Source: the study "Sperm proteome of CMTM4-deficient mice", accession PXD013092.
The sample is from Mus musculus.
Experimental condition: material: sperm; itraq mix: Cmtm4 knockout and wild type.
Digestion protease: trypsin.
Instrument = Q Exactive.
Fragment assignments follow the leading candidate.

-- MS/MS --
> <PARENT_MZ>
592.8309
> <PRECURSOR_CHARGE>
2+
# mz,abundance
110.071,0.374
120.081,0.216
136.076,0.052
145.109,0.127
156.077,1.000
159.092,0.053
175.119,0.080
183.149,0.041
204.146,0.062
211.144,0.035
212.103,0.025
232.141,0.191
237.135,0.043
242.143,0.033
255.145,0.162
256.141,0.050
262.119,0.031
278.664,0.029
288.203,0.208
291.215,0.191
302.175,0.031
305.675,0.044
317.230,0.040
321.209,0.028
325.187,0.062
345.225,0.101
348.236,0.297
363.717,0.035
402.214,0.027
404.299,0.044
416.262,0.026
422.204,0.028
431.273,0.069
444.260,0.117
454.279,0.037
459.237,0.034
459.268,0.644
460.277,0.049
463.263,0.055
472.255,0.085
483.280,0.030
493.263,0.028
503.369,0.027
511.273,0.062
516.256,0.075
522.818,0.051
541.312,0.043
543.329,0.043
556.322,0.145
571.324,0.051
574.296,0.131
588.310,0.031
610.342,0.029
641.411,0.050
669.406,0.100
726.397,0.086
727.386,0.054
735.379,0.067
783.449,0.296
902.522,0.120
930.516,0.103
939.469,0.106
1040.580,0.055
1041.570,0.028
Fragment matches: 156.077 y1 +H, 255.145 y2 +V, 402.214 y3 +F, 459.237 y4 +G, 516.256 y5 +G, 726.397 y7 +PL, 232.141 b1 +(itraq4)-S, 345.225 b2 +I, 459.268 b3 +N, 556.322 b4 +P, 669.406 b5 +L, 783.449 b7 +GG, 930.516 b8 +F, 237.135 y2-H2O, 204.146 a1, 317.230 a2, 431.273 a3, 641.411 a5, 902.522 a8, 183.149 int PL-CO, 211.144 int PL, 212.103 int NP, 262.119 int GGF, 325.187 int INP, 472.255 int PLGGF, 571.324 int PLGGFV, 110.071 H immonium, 120.081 F immonium, 145.109 tag ion
Peptide matches:
1. (itraq4)-SINPLGGFVH (confidence 99%)
Modifications: an iTRAQ 4-plex tag on the N-terminus | Theoretical neutral mass: 1183.6471 Da | Explained intensity: 66% | Bonds covered: 9 of 9 | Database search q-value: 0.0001